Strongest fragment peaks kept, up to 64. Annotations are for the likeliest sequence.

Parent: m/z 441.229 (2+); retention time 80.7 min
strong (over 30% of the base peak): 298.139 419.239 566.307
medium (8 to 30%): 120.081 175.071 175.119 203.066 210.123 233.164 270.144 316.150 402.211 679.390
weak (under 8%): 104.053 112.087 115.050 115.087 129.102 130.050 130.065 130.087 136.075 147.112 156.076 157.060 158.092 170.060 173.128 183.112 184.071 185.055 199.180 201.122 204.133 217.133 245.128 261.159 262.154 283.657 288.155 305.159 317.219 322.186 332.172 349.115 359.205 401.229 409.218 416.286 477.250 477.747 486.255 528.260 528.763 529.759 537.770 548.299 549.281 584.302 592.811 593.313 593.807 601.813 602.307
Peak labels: 175.119 [y1 +R] | 322.186 [y2 +F] | 419.239 [y3 +P] | 566.307 [y4 +F] | 283.657 [y4++] | 679.390 [y5 +L] | 203.066 [b2 +DS] | 316.150 [b3 +L] | 158.092 [y1-NH3] | 305.159 [y2-NH3] | 401.229 [y3-H2O] | 402.211 [y3-NH3] | 548.299 [y4-H2O] | 549.281 [y4-NH3] | 185.055 [b2-H2O] | 298.139 [b3-H2O] | 175.071 [a2] | 288.155 [a3] | 173.128 [int SL-CO] | 183.112 [int SL-H2O] | 201.122 [int SL] | 217.133 [int FP-CO] | 233.164 [int LF-CO] | 245.128 [int FP] | 261.159 [int LF] | 112.087 [immonium R-NH3] | 120.081 [immonium F]
Candidate sequences:
  DSLFPFR, probability 99%
Modified residues: none; Molecular formula: C42H60N10O11; Calculated mass: 880.4443 Da; Explained intensity: 80%; Bond coverage: 5 of 6; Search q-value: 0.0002; From protein: Protein YIP (AXG93_620s1060, A0A176VQR9); Position in protein: 105-111; Neutral mass: 880.443 Da

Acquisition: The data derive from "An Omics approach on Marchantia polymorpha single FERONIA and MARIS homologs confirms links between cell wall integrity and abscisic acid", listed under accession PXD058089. The sample was sourced from Marchantia polymorpha. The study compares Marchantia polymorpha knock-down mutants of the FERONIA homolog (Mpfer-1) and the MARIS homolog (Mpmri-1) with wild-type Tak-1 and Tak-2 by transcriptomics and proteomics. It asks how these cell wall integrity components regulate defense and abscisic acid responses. Recorded for this sample: run type: fraction series; material: thallus with rhizoids; pooled conditions: Tak-1, Tak-2, Mpfer-1, Mpmri-1; extract: strong cation exchange fractionation; fraction: SCX fraction 7. Proteolysis: trypsin. Data were collected with HCD fragmentation on Q Exactive Plus.